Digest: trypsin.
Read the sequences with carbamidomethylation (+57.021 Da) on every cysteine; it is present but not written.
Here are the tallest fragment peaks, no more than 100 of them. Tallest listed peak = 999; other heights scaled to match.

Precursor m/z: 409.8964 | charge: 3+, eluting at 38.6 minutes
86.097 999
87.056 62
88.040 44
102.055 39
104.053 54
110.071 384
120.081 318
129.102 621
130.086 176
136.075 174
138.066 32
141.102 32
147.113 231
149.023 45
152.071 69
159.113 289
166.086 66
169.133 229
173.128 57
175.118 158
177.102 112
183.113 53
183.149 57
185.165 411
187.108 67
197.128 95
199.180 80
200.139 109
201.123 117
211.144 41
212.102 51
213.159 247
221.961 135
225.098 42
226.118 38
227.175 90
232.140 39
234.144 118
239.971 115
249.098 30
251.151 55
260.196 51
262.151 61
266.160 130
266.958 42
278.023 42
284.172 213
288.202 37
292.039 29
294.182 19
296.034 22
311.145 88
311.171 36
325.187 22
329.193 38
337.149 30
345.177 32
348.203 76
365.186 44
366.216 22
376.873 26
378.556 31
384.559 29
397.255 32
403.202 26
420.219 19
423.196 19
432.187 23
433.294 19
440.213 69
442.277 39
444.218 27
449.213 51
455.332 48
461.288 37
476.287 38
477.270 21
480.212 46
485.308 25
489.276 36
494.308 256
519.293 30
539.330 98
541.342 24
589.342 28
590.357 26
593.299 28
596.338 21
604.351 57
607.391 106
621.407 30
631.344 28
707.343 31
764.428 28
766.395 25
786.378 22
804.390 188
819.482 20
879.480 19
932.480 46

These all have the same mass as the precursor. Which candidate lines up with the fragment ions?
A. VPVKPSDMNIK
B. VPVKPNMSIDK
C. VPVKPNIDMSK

Option: C; peptide: VPVKPNIDMSK. Matching b and y ions: 6 for A, 6 for B and 9 for C.

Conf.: secure, 99%
Matched peaks:
147.113	y1 +K
234.144	y2 +S
365.186	y3 +M
480.212	y4 +D
593.299	y5 +I
707.343	y6 +N
804.390	y7 +P
932.480	y8 +K
376.873	y10^3 +PV
197.128	b2 +VP
129.102	y1-H2O
130.086	y1-NH3
786.378	y7-H2O
169.133	a2
325.187	internal PNI
440.213	internal PNID
86.097	imm(L/I)
87.056	imm(N)
88.040	imm(D)
104.053	imm(M)